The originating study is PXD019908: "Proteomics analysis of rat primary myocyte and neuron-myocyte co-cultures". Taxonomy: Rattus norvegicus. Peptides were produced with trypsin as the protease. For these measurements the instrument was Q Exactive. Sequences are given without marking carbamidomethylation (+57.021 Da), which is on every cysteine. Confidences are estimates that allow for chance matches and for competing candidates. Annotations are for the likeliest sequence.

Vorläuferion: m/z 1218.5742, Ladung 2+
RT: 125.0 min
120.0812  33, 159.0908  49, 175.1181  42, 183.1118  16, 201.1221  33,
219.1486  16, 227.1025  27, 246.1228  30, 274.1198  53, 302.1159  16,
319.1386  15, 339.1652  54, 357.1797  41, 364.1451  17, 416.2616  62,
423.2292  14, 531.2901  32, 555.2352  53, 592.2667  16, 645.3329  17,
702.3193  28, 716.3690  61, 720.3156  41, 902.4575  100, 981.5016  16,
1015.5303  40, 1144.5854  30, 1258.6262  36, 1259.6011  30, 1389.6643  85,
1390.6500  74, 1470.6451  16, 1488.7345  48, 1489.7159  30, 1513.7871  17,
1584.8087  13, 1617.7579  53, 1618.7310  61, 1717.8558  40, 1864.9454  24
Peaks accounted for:
175.1181 → y1
416.2616 → y3
531.2901 → y4
645.3329 → y5
716.3690 → y6
902.4575 → y7
1015.5303 → y8
1144.5854 → y9
1258.6262 → y10
1389.6643 → y11
1488.7345 → y12
1617.7579 → y13
357.1797 → b3
720.3156 → b6
339.1652 → b3-H2O
555.2352 → b5-H2O
702.3193 → b6-H2O
201.1221 → a2
120.0812 → imm(F)
159.0908 → imm(W)
Top hit: EVQSEFVEVMNEIWANDQIR
Estimated probability: 0.99
PTMs: none; Molecular formula: C106H162N28O36S; Calculated monoisotopic mass: 2435.1427 Da; Error: -3.6 ppm; Bond coverage: 14 of 19; Neutral mass: 2435.134 Da